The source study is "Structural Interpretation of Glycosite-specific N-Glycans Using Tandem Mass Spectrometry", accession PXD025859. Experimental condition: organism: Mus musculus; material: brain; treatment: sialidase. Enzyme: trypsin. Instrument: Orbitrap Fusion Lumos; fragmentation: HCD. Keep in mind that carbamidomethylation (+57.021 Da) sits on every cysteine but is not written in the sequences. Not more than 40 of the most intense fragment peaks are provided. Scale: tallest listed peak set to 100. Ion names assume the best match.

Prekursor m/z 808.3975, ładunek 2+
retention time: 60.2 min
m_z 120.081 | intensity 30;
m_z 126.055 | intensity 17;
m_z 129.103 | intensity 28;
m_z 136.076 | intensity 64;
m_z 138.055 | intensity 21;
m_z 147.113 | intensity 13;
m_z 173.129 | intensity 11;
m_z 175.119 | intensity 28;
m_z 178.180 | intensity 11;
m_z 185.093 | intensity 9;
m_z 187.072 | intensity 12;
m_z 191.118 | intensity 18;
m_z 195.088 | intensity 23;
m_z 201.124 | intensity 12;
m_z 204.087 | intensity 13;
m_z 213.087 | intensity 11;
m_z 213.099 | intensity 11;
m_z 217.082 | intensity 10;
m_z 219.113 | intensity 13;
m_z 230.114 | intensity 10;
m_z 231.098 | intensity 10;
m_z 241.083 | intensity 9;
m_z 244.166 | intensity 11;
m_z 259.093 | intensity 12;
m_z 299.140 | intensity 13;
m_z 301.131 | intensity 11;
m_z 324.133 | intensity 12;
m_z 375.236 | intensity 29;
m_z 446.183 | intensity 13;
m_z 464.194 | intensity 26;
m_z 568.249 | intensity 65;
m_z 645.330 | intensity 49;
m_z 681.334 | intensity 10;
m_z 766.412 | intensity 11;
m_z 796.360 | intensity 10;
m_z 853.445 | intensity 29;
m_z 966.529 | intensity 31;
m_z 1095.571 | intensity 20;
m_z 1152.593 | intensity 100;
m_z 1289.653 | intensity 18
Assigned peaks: 175.12: y1+ +R | 375.24: y3+ +VT | 766.41: y6+ +YLN(+0.98) | 853.45: y7+ +S | 966.53: y8+ +L | 1095.57: y9+ +E | 1152.59: y10+ +G | 1289.65: y11+ +H | 645.33: y11++ | 464.19: b3+ +YYH | 446.18: b3-H2O+ | 299.14: a2+ | 173.13: int. LS-CO | 187.07: int. GE | 195.09: int. HG | 201.12: int. LS | 301.13: int. YH | 324.13: int. HGE | 136.08: imm(Y)
ID: YYHGELSYLN(+0.98)VTR
Reliability: firm
PTMs: deamidation on N10
Formula: C74H106N18O23
Explained intensity: 60%